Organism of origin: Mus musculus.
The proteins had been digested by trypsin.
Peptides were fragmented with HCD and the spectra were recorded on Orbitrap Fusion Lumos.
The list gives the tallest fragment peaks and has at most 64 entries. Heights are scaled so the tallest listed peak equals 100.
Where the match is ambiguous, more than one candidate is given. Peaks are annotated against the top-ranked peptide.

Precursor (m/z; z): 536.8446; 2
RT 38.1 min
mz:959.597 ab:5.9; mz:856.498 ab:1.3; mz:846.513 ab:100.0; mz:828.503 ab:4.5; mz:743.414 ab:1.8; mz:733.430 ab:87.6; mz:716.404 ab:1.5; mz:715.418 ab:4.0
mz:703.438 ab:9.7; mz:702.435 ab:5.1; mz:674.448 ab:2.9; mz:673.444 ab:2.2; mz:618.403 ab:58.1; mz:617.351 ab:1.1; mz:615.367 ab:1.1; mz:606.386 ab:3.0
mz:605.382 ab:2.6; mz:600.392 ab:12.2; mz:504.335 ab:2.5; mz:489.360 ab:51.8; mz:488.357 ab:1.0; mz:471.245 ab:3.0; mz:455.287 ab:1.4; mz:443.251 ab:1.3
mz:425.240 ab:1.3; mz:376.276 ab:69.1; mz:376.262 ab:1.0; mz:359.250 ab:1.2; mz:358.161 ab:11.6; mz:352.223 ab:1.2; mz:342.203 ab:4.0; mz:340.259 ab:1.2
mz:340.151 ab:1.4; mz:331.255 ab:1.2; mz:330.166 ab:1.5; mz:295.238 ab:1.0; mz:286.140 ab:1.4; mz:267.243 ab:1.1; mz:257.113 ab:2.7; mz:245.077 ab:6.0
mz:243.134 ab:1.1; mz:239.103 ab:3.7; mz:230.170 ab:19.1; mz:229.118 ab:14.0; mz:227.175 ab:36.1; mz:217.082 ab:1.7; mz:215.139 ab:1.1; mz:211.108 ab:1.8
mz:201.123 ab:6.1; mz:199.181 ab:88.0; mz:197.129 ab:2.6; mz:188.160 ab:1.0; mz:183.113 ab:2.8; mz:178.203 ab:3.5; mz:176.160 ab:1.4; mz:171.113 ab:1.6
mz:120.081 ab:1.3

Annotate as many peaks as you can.
376.276,y1
489.360,y2
618.403,y3
733.430,y4
846.513,y5
959.597,y6
227.175,b2
340.259,b3
455.287,b4
359.250,y1-NH3
600.392,y3-H2O
715.418,y4-H2O
716.404,y4-NH3
828.503,y5-H2O
199.181,a2
201.123,internal LD-CO
215.139,internal EL-CO
217.082,internal DE-CO
229.118,internal LD
243.134,internal EL
245.077,internal DE
340.151,internal LDE-H2O
342.203,internal ILD
358.161,internal LDE
471.245,internal ILDE
230.170,intact tag

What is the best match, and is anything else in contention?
{"IILDELK[+229.1629]": "near certain, 99%"}

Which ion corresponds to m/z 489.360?
m/z: 489.360 | Ion: y2 | Description: the last 2 residues (LK), charge 1+

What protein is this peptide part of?
UDP-glucuronosyltransferase (Ugt2b36, Q3UEP4), residues 41 to 47.

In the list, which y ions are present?
y1, y2, y3, y4, y5 and y6.

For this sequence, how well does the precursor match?
Compared with the calculated m/z (536.8444), the error amounts to +0.4 ppm.